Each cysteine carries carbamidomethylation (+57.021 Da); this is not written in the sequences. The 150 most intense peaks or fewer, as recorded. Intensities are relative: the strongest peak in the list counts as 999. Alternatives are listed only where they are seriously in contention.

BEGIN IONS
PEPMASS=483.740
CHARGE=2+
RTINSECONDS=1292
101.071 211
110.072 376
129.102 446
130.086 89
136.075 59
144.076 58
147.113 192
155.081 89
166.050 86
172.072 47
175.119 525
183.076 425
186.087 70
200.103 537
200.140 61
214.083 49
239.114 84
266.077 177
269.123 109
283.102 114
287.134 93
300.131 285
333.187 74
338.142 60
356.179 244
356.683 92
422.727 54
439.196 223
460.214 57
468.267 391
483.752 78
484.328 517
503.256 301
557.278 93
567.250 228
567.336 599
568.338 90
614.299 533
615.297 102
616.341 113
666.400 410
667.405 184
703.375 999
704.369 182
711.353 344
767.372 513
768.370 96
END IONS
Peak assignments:
175.12	y_1 +R
333.19	y_3 +GT
567.25	y_5 +SM(+15.99)
767.37	y_7 +SL
200.10	b_2 +AQ
287.13	b_3 +S
503.26	y_5-CH4SO
616.34	y_6-CH4SO
703.38	y_7-CH4SO
183.08	b_2-NH3
269.12	b_3-H2O
101.07	imm Q
768.37	y_7 isotope
Candidate peptides:
#1 AQSLSM(+15.99)GTR (confidence 0.95)
Formula: C37H67N13O15S
Intensity explained: 39%
Bonds covered: 5 of 8
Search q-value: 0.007
Organism: Homo sapiens
Probable second peptide in the scan: NGQVVGHVR/2 at m/z 483.27, with b_2 172.07, b_3 300.13, y_4 468.27, y_5 567.34, y_6 666.40

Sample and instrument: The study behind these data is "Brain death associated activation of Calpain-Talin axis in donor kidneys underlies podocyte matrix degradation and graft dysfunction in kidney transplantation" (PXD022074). The sample was prepared from Homo sapiens. The enzyme used for digestion was trypsin. Acquired on Q Exactive HF.